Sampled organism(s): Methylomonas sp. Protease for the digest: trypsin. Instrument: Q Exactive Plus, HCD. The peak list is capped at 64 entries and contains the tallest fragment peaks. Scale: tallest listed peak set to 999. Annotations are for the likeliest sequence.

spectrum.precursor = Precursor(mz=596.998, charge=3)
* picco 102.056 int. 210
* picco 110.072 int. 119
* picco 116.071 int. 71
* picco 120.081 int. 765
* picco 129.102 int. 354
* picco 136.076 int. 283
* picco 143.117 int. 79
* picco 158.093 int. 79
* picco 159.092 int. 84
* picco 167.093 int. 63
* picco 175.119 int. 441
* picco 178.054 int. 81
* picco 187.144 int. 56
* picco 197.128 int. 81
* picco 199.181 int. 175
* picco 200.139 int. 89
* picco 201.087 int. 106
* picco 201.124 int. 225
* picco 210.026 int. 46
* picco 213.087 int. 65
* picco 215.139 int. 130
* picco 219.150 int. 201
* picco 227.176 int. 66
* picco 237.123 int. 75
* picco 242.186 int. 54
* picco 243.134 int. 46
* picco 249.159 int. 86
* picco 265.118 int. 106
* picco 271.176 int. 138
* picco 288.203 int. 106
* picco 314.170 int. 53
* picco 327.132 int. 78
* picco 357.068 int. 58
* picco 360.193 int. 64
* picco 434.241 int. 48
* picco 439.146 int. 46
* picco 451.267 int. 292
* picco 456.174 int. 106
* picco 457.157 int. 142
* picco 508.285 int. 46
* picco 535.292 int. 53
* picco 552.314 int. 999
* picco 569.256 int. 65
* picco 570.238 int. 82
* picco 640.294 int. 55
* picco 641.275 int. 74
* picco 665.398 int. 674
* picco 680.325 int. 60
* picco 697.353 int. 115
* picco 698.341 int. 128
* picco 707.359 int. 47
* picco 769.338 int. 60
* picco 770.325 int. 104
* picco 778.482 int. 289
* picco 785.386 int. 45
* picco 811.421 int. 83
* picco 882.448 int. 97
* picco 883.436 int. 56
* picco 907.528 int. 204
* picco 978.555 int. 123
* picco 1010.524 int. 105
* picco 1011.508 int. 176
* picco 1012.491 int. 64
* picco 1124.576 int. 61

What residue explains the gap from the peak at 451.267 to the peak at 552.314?
Observed 101.047, residue mass 101.048, matched to threonine (T).

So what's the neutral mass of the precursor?
Result 1787.972 Da; calc: (m/z − 1.00728) × 3.

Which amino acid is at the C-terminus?
Residue: arginine (R).

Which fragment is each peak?
175.119 -> y1, 288.203 -> y2, 451.267 -> y3, 552.314 -> y4, 665.398 -> y5, 778.482 -> y6, 907.528 -> y7, 978.555 -> y8, 242.186 -> b2, 698.341 -> b6, 811.421 -> b7, 1011.508 -> b9, 1124.576 -> b10, 158.093 -> y1-NH3, 271.176 -> y2-NH3, 434.241 -> y3-NH3, 535.292 -> y4-NH3, 680.325 -> b6-H2O, 187.144 -> int. IT-CO, 197.128 -> int. IT-H2O, 199.181 -> int. LI-CO, 201.087 -> int. AE, 213.087 -> int. PD, 215.139 -> int. IT, 227.176 -> int. LI, 237.123 -> int. TY-CO, 243.134 -> int. EL, 265.118 -> int. TY, 314.170 -> int. ELA, 457.157 -> int. PDDE, 570.238 -> int. PDDEL, 641.275 -> int. PDDELA, 102.056 -> immonium E, 136.076 -> immonium Y

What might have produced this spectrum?
KLPDDELAELITYIR, probability 99%

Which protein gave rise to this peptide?
Cytochrome c oxidase subunit 2 (A1332_14215, A0A177MGQ5, Methylomonas methanica), residues 336 to 350 (shared; other genes: 1).

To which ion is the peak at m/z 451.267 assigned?
Ion: y3. m/z: 451.267. Corresponds to the last 3 residues (YIR), charge 1+.

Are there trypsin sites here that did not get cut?
The sequence shows 1: after K1.

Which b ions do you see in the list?
b2, b6, b7, b9 and b10.